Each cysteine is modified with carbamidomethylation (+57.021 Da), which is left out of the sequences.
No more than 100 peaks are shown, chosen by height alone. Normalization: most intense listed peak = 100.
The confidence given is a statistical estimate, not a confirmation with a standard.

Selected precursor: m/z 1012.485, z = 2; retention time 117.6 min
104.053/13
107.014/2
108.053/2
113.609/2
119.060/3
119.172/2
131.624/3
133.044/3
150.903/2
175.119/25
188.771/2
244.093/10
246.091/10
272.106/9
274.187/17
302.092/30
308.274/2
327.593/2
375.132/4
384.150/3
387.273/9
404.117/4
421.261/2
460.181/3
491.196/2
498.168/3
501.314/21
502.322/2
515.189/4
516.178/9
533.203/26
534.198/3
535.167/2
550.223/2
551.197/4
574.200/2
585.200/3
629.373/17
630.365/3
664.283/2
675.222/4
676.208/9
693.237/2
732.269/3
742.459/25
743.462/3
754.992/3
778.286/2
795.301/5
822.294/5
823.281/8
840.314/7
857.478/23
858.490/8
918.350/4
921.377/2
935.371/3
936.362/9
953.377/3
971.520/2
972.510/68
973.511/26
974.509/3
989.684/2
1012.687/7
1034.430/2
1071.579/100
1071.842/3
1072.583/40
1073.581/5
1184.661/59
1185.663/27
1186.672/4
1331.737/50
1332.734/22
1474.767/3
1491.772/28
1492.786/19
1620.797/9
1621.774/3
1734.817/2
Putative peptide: GTMNECFIVDDLQNLVR, probability 99%
Modifications: only the fixed ones
Theoretical neutral mass: 2022.9503 Da
Explained intensity: 85%
Precursor neutral mass: 2022.955 Da
Residues whose order the peaks leave open: G1-M3
Annotation: M immonium = 104.053 | C(cam) immonium = 133.044 | y1 = 175.119 | int(NE) = 244.093 | int(MN) = 246.091 | b3-H2O = 272.106 | y2 = 274.187 | int(MNE) = 375.132 | y3 = 387.273 | y4 = 501.314 | y4 isotope = 502.322 | b5-H2O = 515.189 | b5-NH3 = 516.178 | b5 = 533.203 | int(MNEC) = 535.167 | y5 = 629.373 | b6-H2O = 675.222 | b6-NH3 = 676.208 | b6 = 693.237 | y6 = 742.459 | y6 isotope = 743.462 | b7-H2O = 822.294 | b7-NH3 = 823.281 | b7 = 840.314 | y7 = 857.478 | b8-H2O = 935.371 | b8-NH3 = 936.362 | b8 = 953.377 | y8 = 972.510 | y8 isotope = 973.511 | y8 2nd isotope = 974.509 | b9-H2O = 1034.430 | y9 = 1071.579 | y9 isotope = 1072.583 | y9 2nd isotope = 1073.581 | y10 = 1184.661 | y10 isotope = 1185.663 | y10 2nd isotope = 1186.672 | y11 = 1331.737 | y11 isotope = 1332.734 | y12 = 1491.772 | y12 isotope = 1492.786 | y13 = 1620.797 | y14 = 1734.817

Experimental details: Sample conditions: organism: Liquorilactobacillus hordei; strain: TMW 1.1822; material: whole culture cells; treatment: none (single culture); time: 10 hour; medium: water kefir medium. enzyme=trypsin. Instrument = Q Exactive HF; fragmentation = HCD.